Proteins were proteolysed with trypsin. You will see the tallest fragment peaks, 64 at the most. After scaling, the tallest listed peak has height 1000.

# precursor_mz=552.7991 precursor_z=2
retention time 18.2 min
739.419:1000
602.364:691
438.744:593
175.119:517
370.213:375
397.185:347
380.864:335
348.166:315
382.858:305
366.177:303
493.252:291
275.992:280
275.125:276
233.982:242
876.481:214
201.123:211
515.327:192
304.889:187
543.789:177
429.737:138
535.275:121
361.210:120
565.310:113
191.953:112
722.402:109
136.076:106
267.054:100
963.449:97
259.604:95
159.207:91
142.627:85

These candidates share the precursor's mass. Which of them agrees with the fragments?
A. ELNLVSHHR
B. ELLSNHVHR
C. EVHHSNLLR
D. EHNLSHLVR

EVHHSNLLR, candidate C. Matched ions (b and y): 1 for A, 1 for B, 8 for C and 1 for D.

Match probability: 99%
Identified fragments: y6 739.419, y5 602.364, y7 2+ 438.744, y1 175.119, y6 2+ 370.213, b3-H2O 348.166, b3 366.177, int HH 275.125, y7 876.481, a2 201.123, y4 515.327, precursor-H2O 2+ 543.789, y7-H2O 2+ 429.737, y6-H2O 2+ 361.210, y6-NH3 722.402